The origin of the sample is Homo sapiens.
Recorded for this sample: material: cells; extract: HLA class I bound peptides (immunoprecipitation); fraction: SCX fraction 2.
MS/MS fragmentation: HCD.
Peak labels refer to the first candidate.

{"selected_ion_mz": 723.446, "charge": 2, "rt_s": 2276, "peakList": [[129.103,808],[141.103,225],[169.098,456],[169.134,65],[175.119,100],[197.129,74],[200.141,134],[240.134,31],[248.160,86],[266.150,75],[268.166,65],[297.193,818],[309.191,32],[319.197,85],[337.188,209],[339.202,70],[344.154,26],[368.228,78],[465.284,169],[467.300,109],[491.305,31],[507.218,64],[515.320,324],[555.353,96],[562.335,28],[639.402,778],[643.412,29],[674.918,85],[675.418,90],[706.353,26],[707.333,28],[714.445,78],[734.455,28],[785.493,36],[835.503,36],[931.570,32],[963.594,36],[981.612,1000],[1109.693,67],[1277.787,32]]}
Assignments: {"y2 +TK": 248.16, "y3 +A": 319.20, "y5 +PV": 515.32, "y6 +K": 643.41, "y7 +A": 714.45, "y8 +A": 785.49, "y10 +PV": 981.61, "y10^2": 491.31, "y11 +K": 1109.69, "y11^2": 555.35, "y13 +PA": 1277.79, "y13^2": 639.40, "y14^2 +A": 674.92, "b2 +PA": 169.10, "b3 +P": 266.15, "b4 +A": 337.19, "b5 +K": 465.28, "b6 +P": 562.34, "b10": 931.57, "y1-18": 129.10, "y10-18": 963.59, "a2": 141.10, "a4": 309.19, "internal PV-28": 169.13, "internal PV": 197.13, "internal AK": 200.14, "internal APA": 240.13, "internal PVA": 268.17, "internal PAK": 297.19, "internal PVAA": 339.20, "internal APAK": 368.23, "internal PVAAK": 467.30, "y14^2 M+1": 675.42}
Interpretation: PAPAKPVAAKPVATK (confidence 99%)
Modifications: none | Monoisotopic mass: 1444.8766 Da | Explained intensity: 95% | Cleavages seen: 12 of 14 | Source protein: Collagen alpha-3(VI) chain (COL6A3, P12111) | Position in protein: 2912-2926 | Organism: Homo sapiens | Measured neutral mass: 1444.877 Da